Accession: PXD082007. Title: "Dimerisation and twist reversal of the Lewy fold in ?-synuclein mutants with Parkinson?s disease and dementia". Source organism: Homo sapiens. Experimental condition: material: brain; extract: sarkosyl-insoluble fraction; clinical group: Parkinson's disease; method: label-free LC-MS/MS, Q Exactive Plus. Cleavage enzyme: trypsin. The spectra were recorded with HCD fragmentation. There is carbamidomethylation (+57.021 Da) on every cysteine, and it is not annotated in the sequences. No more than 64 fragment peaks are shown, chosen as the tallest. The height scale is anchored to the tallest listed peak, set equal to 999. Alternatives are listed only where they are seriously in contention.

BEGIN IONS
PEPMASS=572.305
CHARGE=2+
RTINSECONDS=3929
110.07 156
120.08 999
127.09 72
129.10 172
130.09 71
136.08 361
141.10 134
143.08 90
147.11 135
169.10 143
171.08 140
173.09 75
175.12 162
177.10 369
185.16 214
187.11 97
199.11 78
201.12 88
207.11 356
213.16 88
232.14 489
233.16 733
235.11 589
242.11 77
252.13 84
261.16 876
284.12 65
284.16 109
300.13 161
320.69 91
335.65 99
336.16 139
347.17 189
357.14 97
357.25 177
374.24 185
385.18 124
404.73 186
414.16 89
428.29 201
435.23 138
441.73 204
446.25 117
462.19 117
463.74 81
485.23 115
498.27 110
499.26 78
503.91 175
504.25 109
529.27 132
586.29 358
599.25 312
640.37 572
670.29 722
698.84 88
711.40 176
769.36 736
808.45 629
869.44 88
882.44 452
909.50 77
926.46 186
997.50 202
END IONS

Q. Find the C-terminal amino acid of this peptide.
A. It is lysine (K).

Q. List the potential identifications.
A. YATPAPDAPLK
Estimated probability: 98%

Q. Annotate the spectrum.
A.
* 129.10 = y1-H2O+
* 130.09 = y1-NH3+
* 136.08 = imm(Y)
* 147.11 = y1+
* 207.11 = a2+
* 235.11 = b2+
* 284.12 = internal APD
* 320.69 = y6++
* 336.16 = b3+
* 357.25 = y3+
* 404.73 = y8++
* 428.29 = y4+
* 446.25 = y9-H2O++
* 504.25 = b5+
* 640.37 = y6+
* 711.40 = y7+
* 769.36 = b8-H2O+
* 808.45 = y8+
* 909.50 = y9+
* 997.50 = b10+
Likely also present: FLIVAHDDGR, 2+, precursor 571.80. Ions: y1+ 175.12, y2+ 232.14, b2+ 261.16, y3+ 347.17, b3+ 374.24, y4+ 462.19, y5+ 599.25, y6+ 670.29, y8+ 882.44